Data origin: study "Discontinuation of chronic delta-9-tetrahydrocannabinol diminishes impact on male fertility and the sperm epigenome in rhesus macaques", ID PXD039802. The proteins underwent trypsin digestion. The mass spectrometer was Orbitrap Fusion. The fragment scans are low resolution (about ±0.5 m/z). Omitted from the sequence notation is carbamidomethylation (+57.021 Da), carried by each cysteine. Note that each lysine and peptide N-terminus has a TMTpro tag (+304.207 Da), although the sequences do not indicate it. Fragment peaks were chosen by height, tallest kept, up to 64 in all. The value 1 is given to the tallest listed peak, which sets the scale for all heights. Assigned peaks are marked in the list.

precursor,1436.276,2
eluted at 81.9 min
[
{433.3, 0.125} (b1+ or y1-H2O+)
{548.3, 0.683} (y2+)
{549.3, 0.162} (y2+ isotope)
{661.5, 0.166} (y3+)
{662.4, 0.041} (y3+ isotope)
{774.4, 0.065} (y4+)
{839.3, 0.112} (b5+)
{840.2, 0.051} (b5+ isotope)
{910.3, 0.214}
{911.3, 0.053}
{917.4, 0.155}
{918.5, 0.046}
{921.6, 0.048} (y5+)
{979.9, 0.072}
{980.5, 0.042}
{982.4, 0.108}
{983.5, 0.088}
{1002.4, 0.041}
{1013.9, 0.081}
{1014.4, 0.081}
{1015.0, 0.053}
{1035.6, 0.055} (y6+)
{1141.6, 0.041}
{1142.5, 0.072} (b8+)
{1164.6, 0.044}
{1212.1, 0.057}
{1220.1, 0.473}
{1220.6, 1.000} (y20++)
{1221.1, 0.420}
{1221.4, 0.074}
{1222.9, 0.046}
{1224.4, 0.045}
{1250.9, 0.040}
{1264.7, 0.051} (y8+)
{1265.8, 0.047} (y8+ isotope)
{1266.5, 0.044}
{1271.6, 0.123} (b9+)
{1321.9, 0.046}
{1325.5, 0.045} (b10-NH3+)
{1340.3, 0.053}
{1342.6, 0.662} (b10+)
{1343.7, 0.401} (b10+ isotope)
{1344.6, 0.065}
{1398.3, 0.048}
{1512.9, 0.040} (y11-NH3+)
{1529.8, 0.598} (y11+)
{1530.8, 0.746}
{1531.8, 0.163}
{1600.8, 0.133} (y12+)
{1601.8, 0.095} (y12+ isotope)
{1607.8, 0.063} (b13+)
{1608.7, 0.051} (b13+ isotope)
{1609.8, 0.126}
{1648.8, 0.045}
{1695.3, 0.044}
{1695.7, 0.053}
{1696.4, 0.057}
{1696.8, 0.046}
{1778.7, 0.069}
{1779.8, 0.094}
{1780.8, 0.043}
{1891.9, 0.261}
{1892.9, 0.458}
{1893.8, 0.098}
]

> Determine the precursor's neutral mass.
Computed: 2870.537 Da. Method: (m/z − 1.00728) × 2.

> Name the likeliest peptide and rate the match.
QPPPDSSEEAPPATQNFIIPK - very strong, 99%

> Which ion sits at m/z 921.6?
That peak, m/z 921.6, is y5+: the last 5 residues (FIIPK), charge 1+.

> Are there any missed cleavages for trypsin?
It has none.

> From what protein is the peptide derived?
Serine/threonine-protein phosphatase 2A activator (EGK_07292, G7NFK4), residues 7 to 27 (shared; other genes: 1).

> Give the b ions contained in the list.
b5, b8, b9, b10 and b13.